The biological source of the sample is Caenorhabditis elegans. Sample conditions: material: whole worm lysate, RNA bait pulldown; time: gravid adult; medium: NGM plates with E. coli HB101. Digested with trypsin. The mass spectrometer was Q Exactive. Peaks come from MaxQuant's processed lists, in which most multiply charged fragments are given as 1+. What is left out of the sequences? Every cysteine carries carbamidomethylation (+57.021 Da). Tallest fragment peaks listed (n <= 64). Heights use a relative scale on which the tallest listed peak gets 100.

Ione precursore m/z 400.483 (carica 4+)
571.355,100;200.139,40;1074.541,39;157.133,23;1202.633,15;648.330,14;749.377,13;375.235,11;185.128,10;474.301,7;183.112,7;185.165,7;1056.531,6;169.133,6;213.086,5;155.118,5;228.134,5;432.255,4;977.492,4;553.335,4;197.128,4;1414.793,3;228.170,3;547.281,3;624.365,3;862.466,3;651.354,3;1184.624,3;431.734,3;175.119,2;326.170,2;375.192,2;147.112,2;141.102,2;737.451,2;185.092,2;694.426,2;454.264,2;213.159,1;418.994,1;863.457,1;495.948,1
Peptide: LALVKPDITTDREK 99%
Chemical formula: C70H123N19O23; Explained intensity: 47%; Organism: Caenorhabditis elegans; Precursor neutral mass: 1597.903 Da
Interpreted peaks:
ion	m/z
y1	147.112
y3	432.255
y4	547.281
y5	648.330
y6	749.377
y6++	375.192
y7	862.466
y7++	431.734
y8	977.492
y9	1074.541
y10	1202.633
y11++	651.354
y12	1414.793
y13+++	495.948
b2	185.128
b7	737.451
y9-H2O	1056.531
y10-H2O	1184.624
a2	157.133
int. PD-CO	185.092
int. LV-CO	185.165
int. PD	213.086
int. LV	213.159
int. VK	228.170
int. PDI	326.170
int. KPDI	454.264